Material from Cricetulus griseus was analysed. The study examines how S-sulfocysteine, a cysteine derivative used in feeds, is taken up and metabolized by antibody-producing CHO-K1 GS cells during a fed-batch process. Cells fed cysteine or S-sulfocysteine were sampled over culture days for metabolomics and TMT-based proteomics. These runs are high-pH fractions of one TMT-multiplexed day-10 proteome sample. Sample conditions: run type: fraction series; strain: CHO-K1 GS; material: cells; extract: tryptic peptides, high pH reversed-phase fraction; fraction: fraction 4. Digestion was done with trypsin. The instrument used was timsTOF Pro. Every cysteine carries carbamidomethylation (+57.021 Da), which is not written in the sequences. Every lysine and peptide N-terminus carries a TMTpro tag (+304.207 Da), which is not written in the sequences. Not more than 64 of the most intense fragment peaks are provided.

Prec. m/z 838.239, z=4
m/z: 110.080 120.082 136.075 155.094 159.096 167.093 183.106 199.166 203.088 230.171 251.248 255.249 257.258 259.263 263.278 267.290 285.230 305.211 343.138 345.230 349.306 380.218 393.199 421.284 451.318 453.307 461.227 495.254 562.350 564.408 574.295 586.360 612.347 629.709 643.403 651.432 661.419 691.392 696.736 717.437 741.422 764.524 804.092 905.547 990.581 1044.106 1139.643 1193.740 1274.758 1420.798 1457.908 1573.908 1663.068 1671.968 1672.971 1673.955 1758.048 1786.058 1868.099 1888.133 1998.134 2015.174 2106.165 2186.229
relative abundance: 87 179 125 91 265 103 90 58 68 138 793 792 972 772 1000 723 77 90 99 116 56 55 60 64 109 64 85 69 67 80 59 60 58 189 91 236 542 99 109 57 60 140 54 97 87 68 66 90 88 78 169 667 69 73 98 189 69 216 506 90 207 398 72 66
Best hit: TKVHAELADVLTEAVVDSVLSIK [90%]
Theoretical neutral mass: 3348.9690 Da
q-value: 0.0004
Annotated peaks:
451.318: y1
564.408: y2
651.432: y3
764.524: y4
1274.758: b6
1573.908: b9
1672.971: b10
1786.058: b11
629.709: b12^3+
1044.106: b14^2+
2186.229: b15
1998.134: b13-H2O
305.211: cleaved tag